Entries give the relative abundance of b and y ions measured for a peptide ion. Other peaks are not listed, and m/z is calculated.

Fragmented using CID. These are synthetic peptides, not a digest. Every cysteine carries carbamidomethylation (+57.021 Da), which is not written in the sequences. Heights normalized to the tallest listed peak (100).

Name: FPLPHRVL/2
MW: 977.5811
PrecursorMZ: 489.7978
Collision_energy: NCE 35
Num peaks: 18
231.170 1 y2
245.128 30 b2
262.669 12 y4++
311.195 18 y5++
358.213 22 b3
367.737 21 y6++
374.716 5 b6++
387.271 7 y3
416.264 20 y7++
424.250 29 b7++
455.265 1 b4
524.330 6 y4
592.324 2 b5
621.383 100 y5
734.467 26 y6
748.425 2 b6
831.520 4 y7
847.494 13 b7

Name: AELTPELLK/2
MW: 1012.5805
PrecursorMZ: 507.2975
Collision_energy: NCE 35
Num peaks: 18
147.113 1 y1
201.087 36 b2
260.197 1 y2
300.192 1 y5++
314.171 15 b3
350.716 1 y6++
373.281 1 y3
407.258 7 y7++
415.219 22 b4
471.779 2 y8++
502.324 1 y4
599.376 48 y5
641.314 1 b6
700.424 48 y6
754.398 1 b7
813.508 100 y7
867.482 4 b8
942.551 1 y8

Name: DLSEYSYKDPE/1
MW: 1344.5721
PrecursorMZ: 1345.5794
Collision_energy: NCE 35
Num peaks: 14
445.193 1 b4
488.235 3 y4
608.256 1 b5
651.298 2 y5
695.288 2 b6
738.330 2 y6
858.352 4 b7
901.394 3 y7
986.447 6 b8
1030.436 1 y8
1101.474 100 b9
1117.468 2 y9
1198.526 2 b10
1230.552 6 y10

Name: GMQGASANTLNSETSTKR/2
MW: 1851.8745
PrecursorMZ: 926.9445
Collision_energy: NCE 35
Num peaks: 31
303.214 2 y2
317.128 2 b3
374.149 6 b4
404.262 7 y3
445.186 11 b5
491.294 32 y4
518.275 6 y9++
532.218 3 b6
592.341 51 y5
603.255 9 b7
661.339 7 y12++
704.855 20 y13++
717.298 10 b8
721.384 43 y6
740.374 42 y14++
768.884 34 y15++
808.416 88 y7
818.346 24 b9
832.914 45 y16++
922.459 3 y8
1035.543 67 y9
1045.473 8 b11
1136.591 76 y10
1250.634 100 y11
1261.548 5 b13
1321.671 73 y12
1362.595 3 b14
1408.703 65 y13
1479.740 10 y14
1536.761 15 y15
1678.770 8 b17

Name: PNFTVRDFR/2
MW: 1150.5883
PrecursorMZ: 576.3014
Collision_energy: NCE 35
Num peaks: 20
175.119 2 y1
212.103 1 b2
297.161 1 y4++
322.187 88 y2
358.198 1 b6++
359.171 1 b3
397.219 1 y6++
415.711 1 b7++
437.214 1 y3
460.219 1 b4
489.246 1 b8++
527.775 1 y8++
559.287 7 b5
593.315 1 y4
692.384 1 y5
715.389 1 b6
793.432 1 y6
830.416 100 b7
977.484 1 b8
1054.543 1 y8

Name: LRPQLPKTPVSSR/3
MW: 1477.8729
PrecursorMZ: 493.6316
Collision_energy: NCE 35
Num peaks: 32
175.095 6 y3++
175.119 6 y1
184.126 1 b3++
224.629 1 y4++
248.156 1 b4++
262.151 2 y2
270.192 6 b2
273.156 23 y5++
304.698 5 b5++
323.680 16 y6++
349.183 17 y3
353.224 5 b6++
367.245 1 b3
417.271 8 b7++
448.251 18 y4
467.795 43 b8++
492.795 1 y9++
516.322 2 b9++
545.304 100 y5
565.856 3 b10++
605.351 11 y11++
608.388 45 b5
609.372 16 b11++
646.352 33 y6
652.888 3 b12++
683.402 1 y12++
705.441 1 b6
774.447 3 y7
833.536 32 b7
871.500 5 y8
934.583 5 b8
1217.736 1 b11